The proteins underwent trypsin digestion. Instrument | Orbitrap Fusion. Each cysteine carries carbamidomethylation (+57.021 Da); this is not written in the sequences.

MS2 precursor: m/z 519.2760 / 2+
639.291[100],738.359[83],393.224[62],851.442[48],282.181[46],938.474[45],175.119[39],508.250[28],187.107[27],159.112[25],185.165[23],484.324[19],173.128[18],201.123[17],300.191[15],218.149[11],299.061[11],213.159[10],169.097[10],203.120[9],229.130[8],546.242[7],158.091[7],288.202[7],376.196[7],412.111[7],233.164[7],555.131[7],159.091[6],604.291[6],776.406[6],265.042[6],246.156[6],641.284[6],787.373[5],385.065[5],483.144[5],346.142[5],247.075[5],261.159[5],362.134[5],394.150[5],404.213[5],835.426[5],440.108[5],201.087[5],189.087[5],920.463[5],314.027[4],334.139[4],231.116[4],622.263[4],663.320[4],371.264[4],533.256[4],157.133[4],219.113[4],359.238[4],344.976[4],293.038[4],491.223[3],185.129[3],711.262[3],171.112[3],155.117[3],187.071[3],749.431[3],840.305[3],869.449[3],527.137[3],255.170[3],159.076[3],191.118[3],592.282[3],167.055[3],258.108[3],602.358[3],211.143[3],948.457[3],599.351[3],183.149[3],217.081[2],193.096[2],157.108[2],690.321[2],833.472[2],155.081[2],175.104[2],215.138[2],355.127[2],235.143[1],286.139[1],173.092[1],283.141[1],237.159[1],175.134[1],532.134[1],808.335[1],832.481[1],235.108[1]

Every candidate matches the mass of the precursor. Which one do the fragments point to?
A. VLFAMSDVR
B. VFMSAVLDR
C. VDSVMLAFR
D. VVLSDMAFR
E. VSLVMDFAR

The answer is E.

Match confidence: 99%
Marked peaks: 157.11 y1-H2O | 158.09 y1-NH3 | 159.11 a2 | 169.10 b2-H2O | 173.13 int. SL-CO | 175.12 y1 | 185.17 int. LV-CO | 187.11 b2 | 191.12 int. FA-CO | 201.12 int. SL | 203.12 int. VM-CO | 213.16 int. LV | 219.11 int. FA | 229.13 y2-NH3 | 231.12 int. VM | 246.16 y2 | 247.08 int. MD | 282.18 b3-H2O | 300.19 b3 | 334.14 int. DFA | 346.14 int. VMD | 376.20 y3-NH3 | 393.22 y3 | 491.22 y4-NH3 | 508.25 y4 | 622.26 y5-NH3 | 639.29 y5 | 738.36 y6 | 851.44 y7 | 920.46 y8-H2O | 938.47 y8